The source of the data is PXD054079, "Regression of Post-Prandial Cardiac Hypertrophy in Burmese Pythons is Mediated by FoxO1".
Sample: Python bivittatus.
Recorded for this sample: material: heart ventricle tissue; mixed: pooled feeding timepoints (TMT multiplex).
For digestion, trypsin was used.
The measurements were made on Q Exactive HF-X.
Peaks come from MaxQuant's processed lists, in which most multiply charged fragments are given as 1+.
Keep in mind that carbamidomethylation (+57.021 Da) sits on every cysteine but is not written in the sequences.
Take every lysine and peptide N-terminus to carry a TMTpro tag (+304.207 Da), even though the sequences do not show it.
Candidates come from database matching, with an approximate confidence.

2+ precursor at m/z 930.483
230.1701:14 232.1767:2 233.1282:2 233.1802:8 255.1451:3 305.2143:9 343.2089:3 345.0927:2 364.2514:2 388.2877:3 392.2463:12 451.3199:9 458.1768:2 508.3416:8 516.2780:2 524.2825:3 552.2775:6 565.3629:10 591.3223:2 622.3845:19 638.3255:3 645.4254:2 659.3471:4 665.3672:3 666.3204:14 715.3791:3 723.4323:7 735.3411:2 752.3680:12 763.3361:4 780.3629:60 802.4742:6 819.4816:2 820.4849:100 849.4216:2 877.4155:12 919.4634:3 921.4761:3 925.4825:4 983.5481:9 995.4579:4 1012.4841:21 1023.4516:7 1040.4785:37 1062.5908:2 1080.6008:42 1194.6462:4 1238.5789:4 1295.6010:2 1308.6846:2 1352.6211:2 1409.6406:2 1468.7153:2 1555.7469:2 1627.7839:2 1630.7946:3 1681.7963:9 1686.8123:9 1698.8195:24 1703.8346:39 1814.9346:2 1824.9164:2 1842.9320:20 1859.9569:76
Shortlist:
1. SCNNPYPTGGGK: 99%
PTMs: only the fixed ones
Bonds covered: 11 of 11
Species: Python bivittatus
Annotated peaks: whole tag at 305.2143, a1 at 364.2514, b1 at 392.2463, y1 at 451.3199, y2 at 508.3416, a2 at 524.2825, b2 at 552.2775, y3 at 565.3629, y4 at 622.3845, a3 at 638.3255, b3 at 666.3204, y5 at 723.4323, a4 at 752.3680, b4-NH3 at 763.3361, b4 at 780.3629, y6-H2O at 802.4742, y6 at 820.4849, a5 at 849.4216, b5 at 877.4155, parent-H2O++ at 921.4761, y7 at 983.5481, a6 at 1012.4841, b6-NH3 at 1023.4516, b6 at 1040.4785, y8-H2O at 1062.5908, y8 at 1080.6008, y9 at 1194.6462, b8 at 1238.5789, b9 at 1295.6010, y10 at 1308.6846, b10 at 1352.6211, b11 at 1409.6406, y11 at 1468.7153, parent at 1859.9569